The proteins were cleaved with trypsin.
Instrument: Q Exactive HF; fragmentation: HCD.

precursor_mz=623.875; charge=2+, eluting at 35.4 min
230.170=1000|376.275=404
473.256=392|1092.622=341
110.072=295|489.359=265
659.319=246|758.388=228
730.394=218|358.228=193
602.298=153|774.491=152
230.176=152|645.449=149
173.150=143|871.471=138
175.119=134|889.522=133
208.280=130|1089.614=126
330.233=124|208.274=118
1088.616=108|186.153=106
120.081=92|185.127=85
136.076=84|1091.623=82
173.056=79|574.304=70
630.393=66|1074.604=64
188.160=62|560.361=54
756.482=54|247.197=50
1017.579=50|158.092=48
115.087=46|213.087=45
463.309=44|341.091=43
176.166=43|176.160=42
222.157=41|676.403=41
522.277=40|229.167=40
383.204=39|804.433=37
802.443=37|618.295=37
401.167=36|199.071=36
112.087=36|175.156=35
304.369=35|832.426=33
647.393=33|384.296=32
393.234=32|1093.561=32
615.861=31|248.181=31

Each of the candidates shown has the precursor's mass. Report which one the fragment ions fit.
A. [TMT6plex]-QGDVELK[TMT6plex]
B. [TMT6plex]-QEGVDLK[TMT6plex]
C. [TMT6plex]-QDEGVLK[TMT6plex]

C
How many b and y ions match? 6 for A, 6 for B and 11 for C.

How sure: 99%
Fragment ions:
ion	m/z
tag ion	230.170
a(1)	330.233
b(1)	358.228
y(1)	376.275
DEGV internal	401.167
b(2)	473.256
y(2)	489.359
a(3)	574.304
b(3)	602.298
y(4)	645.449
b(4)	659.319
a(5)	730.394
y(5)-H2O	756.482
b(5)	758.388
y(5)	774.491
b(6)	871.471
y(6)	889.522